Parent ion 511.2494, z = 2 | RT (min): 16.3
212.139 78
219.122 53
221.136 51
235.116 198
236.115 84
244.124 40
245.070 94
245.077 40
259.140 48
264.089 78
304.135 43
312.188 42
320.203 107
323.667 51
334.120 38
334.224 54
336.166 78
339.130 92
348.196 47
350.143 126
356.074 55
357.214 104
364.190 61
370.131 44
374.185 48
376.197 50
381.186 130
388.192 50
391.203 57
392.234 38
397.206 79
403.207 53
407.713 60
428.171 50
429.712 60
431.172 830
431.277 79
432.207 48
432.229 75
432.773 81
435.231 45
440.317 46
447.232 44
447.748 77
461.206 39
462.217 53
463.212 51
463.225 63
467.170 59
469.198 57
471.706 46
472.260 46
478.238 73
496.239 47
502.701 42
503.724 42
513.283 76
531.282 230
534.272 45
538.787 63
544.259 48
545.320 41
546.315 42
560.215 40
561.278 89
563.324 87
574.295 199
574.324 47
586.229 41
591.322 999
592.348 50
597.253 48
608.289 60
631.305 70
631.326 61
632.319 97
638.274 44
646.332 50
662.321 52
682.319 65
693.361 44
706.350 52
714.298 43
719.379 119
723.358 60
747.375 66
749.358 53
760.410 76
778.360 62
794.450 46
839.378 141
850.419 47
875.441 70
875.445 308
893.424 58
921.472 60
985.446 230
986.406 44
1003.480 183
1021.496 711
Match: KDPHIPADE 90%
Chemical formula: C44H68N12O16
Mass error: -3.3 ppm
Bonds covered: 4 of 8
Protein: Carboxymethylenebutenolidase (CCNA_00511, A0A0H3C611)
Residues: 164-172
Measured neutral mass: 1020.484 Da
Peptide ends: one end was not made by the enzyme
Order not shown by the fragments: K1-D2, P3-H4, A7-E9
Peak annotations: 334.120 = y3; 431.172 = y4; 544.259 = y5; 778.360 = y7; 244.124 = b2; 478.238 = b4; 591.322 = b5; 245.077 = y2-H2O; 461.206 = b4-NH3; 574.295 = b5-NH3; 563.324 = a5; 350.143 = DPH internal; 397.206 = IPAD internal; 463.225 = DPHI internal

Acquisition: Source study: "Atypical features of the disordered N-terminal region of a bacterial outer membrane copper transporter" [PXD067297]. Organism: Caulobacter vibrioides NA1000. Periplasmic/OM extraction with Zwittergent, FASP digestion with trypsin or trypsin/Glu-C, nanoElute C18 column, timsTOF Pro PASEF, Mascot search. Recorded for this sample: strain: NA1000; medium: PYE. Protease for the digest: trypsin. Note that the instrument was timsTOF Pro.